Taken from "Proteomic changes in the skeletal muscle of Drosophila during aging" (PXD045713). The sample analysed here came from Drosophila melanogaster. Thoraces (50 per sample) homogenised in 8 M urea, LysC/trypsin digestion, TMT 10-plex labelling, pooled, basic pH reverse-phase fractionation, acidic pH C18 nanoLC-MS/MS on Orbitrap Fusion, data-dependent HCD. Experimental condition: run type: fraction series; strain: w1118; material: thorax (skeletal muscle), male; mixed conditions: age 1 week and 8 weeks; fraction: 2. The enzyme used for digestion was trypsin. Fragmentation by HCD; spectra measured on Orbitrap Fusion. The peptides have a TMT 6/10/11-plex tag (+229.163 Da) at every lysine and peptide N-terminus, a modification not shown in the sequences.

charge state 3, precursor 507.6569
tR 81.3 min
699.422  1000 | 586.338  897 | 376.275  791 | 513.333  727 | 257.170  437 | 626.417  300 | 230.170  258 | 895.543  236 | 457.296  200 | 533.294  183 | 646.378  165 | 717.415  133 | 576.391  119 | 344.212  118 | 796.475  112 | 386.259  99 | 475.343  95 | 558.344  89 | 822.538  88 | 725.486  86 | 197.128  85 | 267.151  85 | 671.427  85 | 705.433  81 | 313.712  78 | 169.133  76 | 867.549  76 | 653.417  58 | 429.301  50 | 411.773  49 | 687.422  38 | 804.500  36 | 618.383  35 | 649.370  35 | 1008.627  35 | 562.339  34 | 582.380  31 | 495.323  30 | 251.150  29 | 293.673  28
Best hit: NLELPVIHK (high)
Modified residues: only the fixed ones; Calculated mass: 1519.9492 Da; Matched intensity: 83%; Backbone bonds with an ion: 8 of 8; Measured neutral mass: 1519.949 Da; Residues the ladder does not order: none
Annotated peaks: {"internal-PV-CO": 169.133, "internal-PV": 197.128, "tag ion": 230.170, "internal-IH": 251.150, "y2 2+": 257.170, "y3 2+": 313.712, "b1": 344.212, "y1": 376.275, "y5 2+": 411.773, "a2": 429.301, "b2": 457.296, "y2-H2O": 495.323, "y2": 513.333, "a3": 558.344, "b3": 586.338, "y3": 626.417, "a4": 671.427, "b4": 699.422, "y4": 725.486, "b5": 796.475, "y5": 822.538, "a6": 867.549, "b6": 895.543, "b7": 1008.627}